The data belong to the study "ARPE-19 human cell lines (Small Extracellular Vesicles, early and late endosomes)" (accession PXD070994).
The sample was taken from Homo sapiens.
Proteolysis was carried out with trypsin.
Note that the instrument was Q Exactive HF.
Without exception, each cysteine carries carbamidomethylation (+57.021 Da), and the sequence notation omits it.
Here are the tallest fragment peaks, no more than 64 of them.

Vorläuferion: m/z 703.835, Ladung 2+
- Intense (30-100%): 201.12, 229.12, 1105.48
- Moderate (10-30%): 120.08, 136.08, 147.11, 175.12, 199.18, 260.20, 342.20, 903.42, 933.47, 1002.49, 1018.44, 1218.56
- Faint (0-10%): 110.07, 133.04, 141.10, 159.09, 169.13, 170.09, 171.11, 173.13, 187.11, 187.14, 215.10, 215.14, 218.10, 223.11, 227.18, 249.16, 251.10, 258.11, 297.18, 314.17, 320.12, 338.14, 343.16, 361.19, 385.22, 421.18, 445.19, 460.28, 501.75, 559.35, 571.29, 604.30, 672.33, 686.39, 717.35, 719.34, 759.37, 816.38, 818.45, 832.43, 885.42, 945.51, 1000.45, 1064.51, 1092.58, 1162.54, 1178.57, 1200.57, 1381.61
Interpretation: DLNMDCVVAEIK (confident, 99%)
Modified residues: only the fixed ones; Elemental formula: C58H99N15O21S2; Calculated monoisotopic mass: 1405.6581 Da; Stretches of unproven order: D1-L2, C6-V7
Ion assignments:
* 133.04 = imm C(cam)
* 147.11 = y1
* 171.11 = int. VA
* 201.12 = a2
* 229.12 = b2
* 260.20 = y2
* 343.16 = b3
* 460.28 = y4
* 559.35 = y5
* 818.45 = y7
* 933.47 = y8
* 1018.44 = b9
* 1064.51 = y9
Probable co-eluting peptide: DLLLTSSYLSDSGSTGEHTK [z=3] - b3 342.20, y3 385.22, y5 571.29, y6 672.33, y8 816.38, y9 903.42, y11 1105.48, y12 1218.56